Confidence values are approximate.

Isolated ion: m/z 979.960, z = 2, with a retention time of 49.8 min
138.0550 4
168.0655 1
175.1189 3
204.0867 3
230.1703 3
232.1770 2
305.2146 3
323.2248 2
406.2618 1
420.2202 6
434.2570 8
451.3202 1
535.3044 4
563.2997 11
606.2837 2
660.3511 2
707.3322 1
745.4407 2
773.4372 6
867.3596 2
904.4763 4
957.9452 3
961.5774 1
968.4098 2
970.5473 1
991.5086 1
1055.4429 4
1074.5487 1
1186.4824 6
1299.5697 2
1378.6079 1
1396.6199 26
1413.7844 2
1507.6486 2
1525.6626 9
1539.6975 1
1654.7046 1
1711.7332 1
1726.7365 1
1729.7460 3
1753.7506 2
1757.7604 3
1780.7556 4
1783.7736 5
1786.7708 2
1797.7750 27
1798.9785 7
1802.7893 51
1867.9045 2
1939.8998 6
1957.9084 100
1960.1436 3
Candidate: [TMTpro]-EEPIMSTC[Carbamidomethyl]TGESGTR
Posterior probability: 0.99
PTMs: a TMTpro tag on the N-terminus and carbamidomethylation on C8; Chemical formula: C72[13C]7H132N20[15N]2O31S2; Calculated mass: 1957.9046 Da; Intensity explained: 32%; Backbone bonds with an ion: 11 of 14; Protein: RNA polymerase II-associated protein 1 (Rpap1, Q3T1I9); Order taken from the database: G10-E11, S12-T14
Marked peaks: y1 at 175.1189, y4 at 420.2202, y6 at 606.2837, y7 at 707.3322, y8 at 867.3596, y9 at 968.4098, y10 at 1055.4429, y11 at 1186.4824, y12 at 1299.5697, y13 at 1396.6199, y14 at 1525.6626, b1 at 434.2570, b2 at 563.2997, b3 at 660.3511, b4 at 773.4372, b5 at 904.4763, b6 at 991.5086, b11 at 1539.6975, y13-H2O at 1378.6079, y14-H2O at 1507.6486, b7-H2O at 1074.5487, a1 at 406.2618, a2 at 535.3044, a4 at 745.4407, intact tag at 305.2146

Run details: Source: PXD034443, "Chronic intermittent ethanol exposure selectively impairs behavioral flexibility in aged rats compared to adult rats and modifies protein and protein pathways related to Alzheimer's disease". Origin (species): Rattus norvegicus. Sample details: material: hippocampus; time: young adult (8 weeks old at start); tmt mix: ethanol gavage and water gavage rats; fraction: 8. The peptides come from proteins digested with trypsin. MS/MS acquired on Q Exactive HF.